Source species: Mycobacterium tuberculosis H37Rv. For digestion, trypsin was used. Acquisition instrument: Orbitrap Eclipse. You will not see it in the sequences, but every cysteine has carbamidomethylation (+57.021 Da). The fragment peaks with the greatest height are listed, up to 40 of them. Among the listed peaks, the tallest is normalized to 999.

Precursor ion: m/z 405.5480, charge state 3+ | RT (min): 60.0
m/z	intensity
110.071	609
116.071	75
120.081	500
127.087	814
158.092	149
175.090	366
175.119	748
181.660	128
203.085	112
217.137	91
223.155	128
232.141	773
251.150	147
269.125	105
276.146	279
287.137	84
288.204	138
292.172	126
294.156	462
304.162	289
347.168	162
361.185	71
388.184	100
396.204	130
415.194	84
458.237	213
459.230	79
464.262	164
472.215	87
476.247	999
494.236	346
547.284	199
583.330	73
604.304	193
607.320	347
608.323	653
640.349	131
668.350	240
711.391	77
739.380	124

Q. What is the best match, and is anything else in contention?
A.
1. GVHLGFGAATER, probability 99%

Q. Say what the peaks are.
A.
110.071	immonium H
120.081	immonium F
158.092	y(1)-NH3
175.119	y(1)
223.155	internal HL-CO
251.150	internal HL
276.146	b(3)-H2O
287.137	y(2)-NH3
294.156	b(3)
304.162	y(2)
388.184	y(3)-NH3
458.237	y(4)-H2O
464.262	b(5)
476.247	y(4)
547.284	y(5)
604.304	y(6)
668.350	b(7)

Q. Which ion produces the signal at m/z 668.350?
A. The signal at m/z 668.350 corresponds to b(7), namely the first 7 residues (GVHLGFG), charge 1+.